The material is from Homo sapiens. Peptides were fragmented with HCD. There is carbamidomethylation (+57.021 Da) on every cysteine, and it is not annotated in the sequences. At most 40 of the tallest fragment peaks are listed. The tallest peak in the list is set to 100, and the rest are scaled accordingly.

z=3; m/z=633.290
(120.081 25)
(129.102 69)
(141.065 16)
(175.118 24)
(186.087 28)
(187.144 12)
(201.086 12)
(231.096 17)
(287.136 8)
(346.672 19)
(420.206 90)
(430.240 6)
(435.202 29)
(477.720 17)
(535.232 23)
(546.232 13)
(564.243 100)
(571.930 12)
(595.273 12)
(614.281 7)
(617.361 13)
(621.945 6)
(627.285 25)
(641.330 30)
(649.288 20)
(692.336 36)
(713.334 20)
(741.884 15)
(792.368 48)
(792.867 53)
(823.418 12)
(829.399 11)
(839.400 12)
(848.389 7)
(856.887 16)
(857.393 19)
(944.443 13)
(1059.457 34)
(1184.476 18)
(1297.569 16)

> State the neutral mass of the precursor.
1896.848 Da, which is the difference m/z − 1.00728 multiplied by 3.

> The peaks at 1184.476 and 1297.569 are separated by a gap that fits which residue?
Here the gap is 113.093, a match for leucine or isoleucine (L/I) with its residue mass of 113.084.

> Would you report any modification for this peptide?
Nope.

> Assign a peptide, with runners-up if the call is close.
GGAEGTKLDDDFKEMER
How sure: 99%

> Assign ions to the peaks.
F immonium	120.081
y1	175.118
b3	186.087
internal AE	201.086
y2-NH3	287.136
y5(2+)	346.672
y6(2+)	420.206
y3	435.202
y7(2+)	477.720
y8(2+)	535.232
y4-H2O	546.232
y4	564.243
y15(3+)	595.273
y16(3+)	614.281
parent-H2O(3+)	627.285
y10(2+)	649.288
y5	692.336
y11(2+)	713.334
y13(2+)	792.368
y13(2+) iso1	792.867
b9	829.399
y6	839.400
y14(2+)	856.887
y14(2+) iso1	857.393
b11	1059.457
y9	1184.476
y10	1297.569